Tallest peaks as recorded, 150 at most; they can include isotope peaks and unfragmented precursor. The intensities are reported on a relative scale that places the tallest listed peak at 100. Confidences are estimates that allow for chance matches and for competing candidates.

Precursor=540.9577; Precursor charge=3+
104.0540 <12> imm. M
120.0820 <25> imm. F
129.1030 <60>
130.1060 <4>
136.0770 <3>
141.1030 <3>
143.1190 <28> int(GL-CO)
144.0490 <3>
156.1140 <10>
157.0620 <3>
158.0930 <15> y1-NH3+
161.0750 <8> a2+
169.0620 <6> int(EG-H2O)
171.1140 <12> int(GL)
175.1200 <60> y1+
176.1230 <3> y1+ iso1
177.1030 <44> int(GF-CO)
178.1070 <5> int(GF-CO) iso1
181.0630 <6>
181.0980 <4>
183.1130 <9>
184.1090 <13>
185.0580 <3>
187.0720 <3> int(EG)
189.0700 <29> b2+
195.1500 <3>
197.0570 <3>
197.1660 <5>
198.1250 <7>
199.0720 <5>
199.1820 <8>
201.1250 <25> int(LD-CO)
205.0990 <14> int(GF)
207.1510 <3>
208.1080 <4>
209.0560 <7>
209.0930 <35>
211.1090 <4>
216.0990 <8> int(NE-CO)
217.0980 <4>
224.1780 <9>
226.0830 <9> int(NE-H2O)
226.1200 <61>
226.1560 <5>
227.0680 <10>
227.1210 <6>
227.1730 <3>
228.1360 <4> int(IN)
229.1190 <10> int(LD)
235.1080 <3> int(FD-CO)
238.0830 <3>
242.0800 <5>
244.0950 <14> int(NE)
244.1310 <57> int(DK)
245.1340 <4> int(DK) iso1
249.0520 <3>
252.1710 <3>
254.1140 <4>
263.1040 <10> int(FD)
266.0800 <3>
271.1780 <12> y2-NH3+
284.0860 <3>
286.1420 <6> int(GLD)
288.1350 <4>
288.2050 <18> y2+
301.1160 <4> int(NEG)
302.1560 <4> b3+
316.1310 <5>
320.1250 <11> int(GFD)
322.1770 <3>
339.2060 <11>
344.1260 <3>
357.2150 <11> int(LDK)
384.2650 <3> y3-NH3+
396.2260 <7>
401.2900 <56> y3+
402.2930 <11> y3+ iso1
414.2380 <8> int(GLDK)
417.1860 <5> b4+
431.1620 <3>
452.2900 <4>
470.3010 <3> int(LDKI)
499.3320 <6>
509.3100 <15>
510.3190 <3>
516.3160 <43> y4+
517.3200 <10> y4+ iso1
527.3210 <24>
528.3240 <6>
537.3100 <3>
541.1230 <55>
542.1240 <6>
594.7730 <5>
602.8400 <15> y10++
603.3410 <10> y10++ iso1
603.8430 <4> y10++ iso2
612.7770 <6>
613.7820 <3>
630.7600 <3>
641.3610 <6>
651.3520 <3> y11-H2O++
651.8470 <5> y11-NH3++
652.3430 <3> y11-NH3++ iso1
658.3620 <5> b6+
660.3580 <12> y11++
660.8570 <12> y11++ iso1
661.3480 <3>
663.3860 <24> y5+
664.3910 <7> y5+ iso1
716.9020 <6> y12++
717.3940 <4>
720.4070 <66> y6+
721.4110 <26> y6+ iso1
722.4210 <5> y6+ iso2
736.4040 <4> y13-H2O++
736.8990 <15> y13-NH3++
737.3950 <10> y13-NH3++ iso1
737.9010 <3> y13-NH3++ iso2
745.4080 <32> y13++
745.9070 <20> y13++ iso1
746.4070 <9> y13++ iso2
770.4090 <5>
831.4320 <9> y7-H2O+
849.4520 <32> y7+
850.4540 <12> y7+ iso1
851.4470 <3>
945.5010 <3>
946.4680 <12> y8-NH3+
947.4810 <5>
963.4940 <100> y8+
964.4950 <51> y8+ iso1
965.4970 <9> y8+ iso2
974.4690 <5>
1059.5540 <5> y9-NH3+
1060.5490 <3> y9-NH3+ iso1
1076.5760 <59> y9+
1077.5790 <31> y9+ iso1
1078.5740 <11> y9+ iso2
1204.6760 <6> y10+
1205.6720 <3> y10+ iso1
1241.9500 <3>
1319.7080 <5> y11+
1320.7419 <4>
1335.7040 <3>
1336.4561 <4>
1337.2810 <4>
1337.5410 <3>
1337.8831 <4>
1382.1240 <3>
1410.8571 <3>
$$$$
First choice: MGLDKINEGFDLLR (99%)
Chemical formula: C71H117N19O22S | Mass error: +10.6 ppm | Bond coverage: 13 of 13 | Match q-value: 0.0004

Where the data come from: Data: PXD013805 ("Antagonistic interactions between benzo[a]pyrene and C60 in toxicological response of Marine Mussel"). The sample derives from Mytilus galloprovincialis. Marine mussels were exposed for 3 days to benzo[a]pyrene, fullerene (nC60) or mixtures of benzo[a]pyrene with 1 mg/L nC60, against a DMSO vehicle control, to study the interaction of the two contaminants. Label-free shotgun proteomics of digestive gland tissue (3 pooled mussels per replicate) was used alongside DNA damage biomarkers and chemical uptake measurements. Peptides were generated by digestion with trypsin. Note that the instrument was LTQ Orbitrap Velos.